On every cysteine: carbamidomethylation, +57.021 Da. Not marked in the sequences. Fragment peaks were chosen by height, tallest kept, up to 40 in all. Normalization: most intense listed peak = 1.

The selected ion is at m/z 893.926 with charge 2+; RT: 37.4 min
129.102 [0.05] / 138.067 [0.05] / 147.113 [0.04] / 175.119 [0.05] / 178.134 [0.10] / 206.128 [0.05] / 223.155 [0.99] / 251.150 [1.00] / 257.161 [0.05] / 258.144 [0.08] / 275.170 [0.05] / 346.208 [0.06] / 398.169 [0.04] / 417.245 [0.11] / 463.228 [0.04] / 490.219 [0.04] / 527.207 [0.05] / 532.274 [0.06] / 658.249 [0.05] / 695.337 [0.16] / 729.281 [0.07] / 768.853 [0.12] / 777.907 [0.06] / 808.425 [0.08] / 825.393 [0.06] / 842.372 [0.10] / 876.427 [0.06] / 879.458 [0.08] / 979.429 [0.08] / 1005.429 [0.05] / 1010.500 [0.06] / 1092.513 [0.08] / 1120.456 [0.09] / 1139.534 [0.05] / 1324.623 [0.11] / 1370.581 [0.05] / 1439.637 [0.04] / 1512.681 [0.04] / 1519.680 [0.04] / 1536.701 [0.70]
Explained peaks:
147.113 → y1+
275.170 → y2+
346.208 → y3+
417.245 → y4+
532.274 → y5+
695.337 → y6+
808.425 → y7+
879.458 → y8+
1010.500 → y9+
1139.534 → y10+
1324.623 → y12+
1439.637 → y13+
1536.701 → y14+
768.853 → y14++
825.393 → y15++
251.150 → b2+
463.228 → b4+
979.429 → b9+
490.219 → b9++
1092.513 → b10+
1512.681 → b14+
129.102 → y1-H2O+
257.161 → y2-H2O+
258.144 → y2-NH3+
1519.680 → y14-NH3+
223.155 → a2+
398.169 → internal PDGQ
527.207 → internal PDGQE
658.249 → internal PDGQEM
Top hit: HLPDGQEMAIYDAAQK [0.99]
Mods: none; Calculated mass: 1785.8356 Da; Explained intensity: 86%; Bonds covered: 14 of 15; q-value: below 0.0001; Source protein: Aconitate hydratase A (acnA, Q0RP21); Location: 782-797; Organism: Frankia alni; Precursor neutral mass: 1785.837 Da; Residues the ladder does not order: G5-Q6

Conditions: The sample derives from Frankia alni ACN14a. The sample: strain: ACN14a. Cleaved with trypsin. Data were collected on Q Exactive.